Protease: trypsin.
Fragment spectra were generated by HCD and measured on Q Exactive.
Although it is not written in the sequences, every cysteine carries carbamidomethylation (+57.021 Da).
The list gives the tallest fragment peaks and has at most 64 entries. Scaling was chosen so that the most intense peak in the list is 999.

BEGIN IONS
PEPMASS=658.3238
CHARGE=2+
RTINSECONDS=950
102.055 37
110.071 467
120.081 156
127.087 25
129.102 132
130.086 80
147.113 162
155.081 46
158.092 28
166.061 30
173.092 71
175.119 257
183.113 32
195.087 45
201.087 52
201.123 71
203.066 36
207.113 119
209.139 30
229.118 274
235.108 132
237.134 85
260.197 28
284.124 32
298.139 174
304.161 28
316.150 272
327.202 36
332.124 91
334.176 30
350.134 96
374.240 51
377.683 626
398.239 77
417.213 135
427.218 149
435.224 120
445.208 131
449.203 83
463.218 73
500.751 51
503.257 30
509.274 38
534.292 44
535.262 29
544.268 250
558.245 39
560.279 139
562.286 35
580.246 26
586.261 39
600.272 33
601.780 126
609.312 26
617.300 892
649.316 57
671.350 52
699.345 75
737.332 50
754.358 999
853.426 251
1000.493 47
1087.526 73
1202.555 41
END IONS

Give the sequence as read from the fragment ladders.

The neutral mass is 1314.633 Da for the 2+ precursor at m/z 658.3238.

Here is the y series, read from the C-terminus and starting from water plus a proton (19.018):
y1 175.119: +156.101 = R
y2 304.161: +129.042 = E
y4 503.257: +199.096 = a gap that fits A + Q (order open)
y5 560.279: +57.022 = G
y6 617.300: +57.021 = G
y7 754.358: +137.058 = H
y8 853.426: +99.068 = V
y9 1000.493: +147.067 = F
y10 1087.526: +87.033 = S
y11 1202.555: +115.029 = D
Subtracting the last y ion from MH+: 113.09 = L/I

Starting from a proton (1.007), the b series reads from the N-terminus:
b2 229.118: +228.111 = a gap that fits D + L/I, or E + V, or M + P (order open)
b3 316.150: +87.032 = S
b4 463.218: +147.068 = F
b5 562.286: +99.068 = V
b6 699.345: +137.059 = H

So far the sequence reads LDSFVHGG(199.096 Da)ER, with masses in place of the unread parts. Mass does not tell L from I, so L stands for either.

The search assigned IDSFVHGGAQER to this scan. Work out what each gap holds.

199.096 = AQ (calculated 199.096)
The whole peptide comes to 1314.632 Da, against 1314.633 measured.

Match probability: 99%
What each peak is: 102.055 is E immonium; 110.071 is H immonium; 120.081 is F immonium; 158.092 is y1-NH3; 175.119 is y1; 195.087 is int HG; 201.123 is a2; 203.066 is int DS; 207.113 is int SF-CO; 209.139 is int VH-CO; 229.118 is b2; 235.108 is int SF; 237.134 is int VH; 298.139 is b3-H2O; 304.161 is y2; 316.150 is b3; 332.124 is int DSF-H2O; 334.176 is int SFV; 350.134 is int DSF; 377.683 is y7++; 427.218 is y8++; 435.224 is a4; 445.208 is b4-H2O; 449.203 is int DSFV; 463.218 is b4; 500.751 is y9++; 503.257 is y4; 534.292 is a5; 535.262 is y10-H2O++; 544.268 is y10++; 560.279 is y5; 562.286 is b5; 600.272 is y6-NH3; 601.780 is y11++; 617.300 is y6; 649.316 is parent-H2O++; 671.350 is a6; 699.345 is b6; 737.332 is y7-NH3; 754.358 is y7; 853.426 is y8; 1000.493 is y9; 1087.526 is y10; 1202.555 is y11